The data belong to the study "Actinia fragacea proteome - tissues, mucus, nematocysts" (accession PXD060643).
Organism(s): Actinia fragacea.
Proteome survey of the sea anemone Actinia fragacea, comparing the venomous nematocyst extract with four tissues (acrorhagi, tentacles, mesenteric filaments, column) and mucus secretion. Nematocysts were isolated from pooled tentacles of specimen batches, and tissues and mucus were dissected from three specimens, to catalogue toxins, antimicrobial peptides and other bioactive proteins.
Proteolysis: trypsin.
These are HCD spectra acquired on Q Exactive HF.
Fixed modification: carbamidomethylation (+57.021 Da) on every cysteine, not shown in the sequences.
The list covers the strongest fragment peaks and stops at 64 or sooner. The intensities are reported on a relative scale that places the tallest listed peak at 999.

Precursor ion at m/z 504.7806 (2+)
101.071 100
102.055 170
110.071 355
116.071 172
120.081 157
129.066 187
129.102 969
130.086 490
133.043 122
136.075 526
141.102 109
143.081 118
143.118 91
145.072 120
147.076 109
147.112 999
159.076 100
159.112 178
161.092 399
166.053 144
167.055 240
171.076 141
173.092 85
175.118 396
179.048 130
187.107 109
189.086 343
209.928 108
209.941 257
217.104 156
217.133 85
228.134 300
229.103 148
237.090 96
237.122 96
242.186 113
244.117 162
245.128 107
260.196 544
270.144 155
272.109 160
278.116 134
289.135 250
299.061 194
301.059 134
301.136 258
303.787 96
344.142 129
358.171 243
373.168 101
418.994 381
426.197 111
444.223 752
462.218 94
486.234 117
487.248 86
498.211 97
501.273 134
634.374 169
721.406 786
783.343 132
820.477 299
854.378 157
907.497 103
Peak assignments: 147.112 -> y1+, 260.196 -> y2+, 634.374 -> y6+, 721.406 -> y7+, 820.477 -> y8+, 189.086 -> b2+, 462.218 -> b5+, 129.102 -> y1-H2O+, 130.086 -> y1-NH3+, 242.186 -> y2-H2O+, 171.076 -> b2-H2O+, 270.144 -> b3-H2O+, 161.092 -> a2+
Peptide matches:
- TSVSSSTVIK - 99%
Precursor error: -3.2 ppm
Intensity explained: 38%
Bond coverage: 6 of 9
Measured neutral mass: 1007.547 Da
Order not shown by the fragments: T1-S2, S6-V8